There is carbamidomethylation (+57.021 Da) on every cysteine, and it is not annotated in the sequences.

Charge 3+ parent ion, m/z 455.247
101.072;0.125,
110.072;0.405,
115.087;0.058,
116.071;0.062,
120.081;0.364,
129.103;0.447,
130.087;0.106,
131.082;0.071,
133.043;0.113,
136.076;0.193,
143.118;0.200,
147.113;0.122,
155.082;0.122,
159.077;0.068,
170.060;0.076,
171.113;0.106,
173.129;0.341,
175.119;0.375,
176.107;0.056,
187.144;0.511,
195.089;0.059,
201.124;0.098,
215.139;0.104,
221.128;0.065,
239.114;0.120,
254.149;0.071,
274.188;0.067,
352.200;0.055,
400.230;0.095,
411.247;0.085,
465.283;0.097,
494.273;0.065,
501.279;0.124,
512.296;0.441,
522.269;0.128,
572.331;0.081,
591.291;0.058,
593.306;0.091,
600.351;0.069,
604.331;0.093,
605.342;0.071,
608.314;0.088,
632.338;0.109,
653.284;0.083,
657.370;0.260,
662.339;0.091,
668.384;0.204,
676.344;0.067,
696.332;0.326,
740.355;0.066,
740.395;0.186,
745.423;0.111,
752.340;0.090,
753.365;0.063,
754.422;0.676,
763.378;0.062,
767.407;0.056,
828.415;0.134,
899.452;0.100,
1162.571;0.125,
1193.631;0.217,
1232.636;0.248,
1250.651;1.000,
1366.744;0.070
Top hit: HTIIACGVTHVR
Est. probability: 99%
Modified residues: only the fixed ones; Formula: C58H98N20O16S; Calculated monoisotopic mass: 1362.7190 Da; Intensity explained: 22%; Bond coverage: 10 of 11
Explained peaks:
| m/z | ion |
|---|---|
| 110.072 | imm(H) |
| 133.043 | imm(C(cam)) |
| 175.119 | y1 |
| 239.114 | b2 |
| 274.188 | y2 |
| 352.200 | b3 |
| 411.247 | y3 |
| 465.283 | b4 |
| 512.296 | y4 |
| 668.384 | y6 |
| 753.365 | b7 |
| 828.415 | y7 |
| 899.452 | y8 |

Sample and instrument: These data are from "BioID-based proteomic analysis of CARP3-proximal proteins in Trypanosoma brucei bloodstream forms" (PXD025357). The material is from Trypanosoma brucei. Sample details: material: cells; time: bloodstream form. Cleavage enzyme: trypsin. The spectra were recorded on Q Exactive. The software merged each recognised isotope cluster into one peak at charge 1.